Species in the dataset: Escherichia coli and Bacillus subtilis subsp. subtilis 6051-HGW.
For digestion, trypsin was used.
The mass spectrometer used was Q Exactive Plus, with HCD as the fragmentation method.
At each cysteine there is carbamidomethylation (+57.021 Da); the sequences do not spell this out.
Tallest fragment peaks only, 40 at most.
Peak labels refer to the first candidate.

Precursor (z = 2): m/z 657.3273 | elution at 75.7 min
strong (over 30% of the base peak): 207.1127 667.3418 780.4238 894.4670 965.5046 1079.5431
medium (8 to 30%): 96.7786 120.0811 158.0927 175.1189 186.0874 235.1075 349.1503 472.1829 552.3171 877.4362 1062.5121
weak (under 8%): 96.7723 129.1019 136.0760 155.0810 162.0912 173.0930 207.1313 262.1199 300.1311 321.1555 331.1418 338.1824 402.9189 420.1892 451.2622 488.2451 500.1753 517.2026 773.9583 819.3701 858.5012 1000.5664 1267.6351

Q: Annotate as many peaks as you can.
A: 175.1189 -> y1 +R; 338.1824 -> y2 +Y; 451.2622 -> y3 +L; 552.3171 -> y4 +T; 667.3418 -> y5 +D; 780.4238 -> y6 +L; 894.4670 -> y7 +N; 965.5046 -> y8 +A; 1079.5431 -> y9 +N; 235.1075 -> b2 +SF; 349.1503 -> b3 +N; 420.1892 -> b4 +A; 158.0927 -> y1-NH3; 877.4362 -> y7-NH3; 1062.5121 -> y9-NH3; 331.1418 -> b3-H2O; 517.2026 -> b5-NH3; 207.1127 -> a2; 321.1555 -> a3; 186.0874 -> int NA; 262.1199 -> int FN; 300.1311 -> int NAN; 120.0811 -> Imm-F; 136.0760 -> Imm-Y

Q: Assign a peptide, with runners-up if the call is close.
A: SFNANLDTLYR
Chance of being right: 99%